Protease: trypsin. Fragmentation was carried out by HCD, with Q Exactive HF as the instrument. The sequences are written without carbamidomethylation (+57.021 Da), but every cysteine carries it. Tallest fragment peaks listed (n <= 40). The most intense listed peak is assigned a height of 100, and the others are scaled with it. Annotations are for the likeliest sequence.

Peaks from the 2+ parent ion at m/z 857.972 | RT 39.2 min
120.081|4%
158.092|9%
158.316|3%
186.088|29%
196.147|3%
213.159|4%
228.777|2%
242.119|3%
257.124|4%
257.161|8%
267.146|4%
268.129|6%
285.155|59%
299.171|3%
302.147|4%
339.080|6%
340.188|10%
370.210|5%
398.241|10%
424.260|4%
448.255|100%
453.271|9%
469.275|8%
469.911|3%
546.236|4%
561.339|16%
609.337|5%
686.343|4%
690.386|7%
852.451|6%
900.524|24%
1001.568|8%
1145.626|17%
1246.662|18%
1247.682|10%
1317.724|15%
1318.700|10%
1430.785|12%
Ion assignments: y4 448.255, y5 +I 561.339, y6 +E 690.386, y8 +PI 900.524, y9 +T 1001.568, y11 +GS 1145.626, y12 +T 1246.662, y13 +A 1317.724, y14 +L 1430.785, b2 +NA 186.088, b3 +V 285.155, b4 +L 398.241, b5 +A 469.275, b3-H2O 267.146, b3-NH3 268.129, b7-H2O 609.337, a2 158.092, a3 257.161, VL internal 213.159, PGF internal 302.147, PIE internal 340.188, PIEI internal 453.271, imm. F 120.081
Candidates, best first:
1. NAVLATGSTPIEIPGFK (99%)
PTMs: none | Chemical formula: C78H127N19O24 | Monoisotopic mass: 1713.9301 Da | Matched intensity: 84% | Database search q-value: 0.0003 | Precursor neutral mass: 1713.929 Da | Order not fixed by the main ion series: N1-A2, G7-S8, P10-I11, P14-K17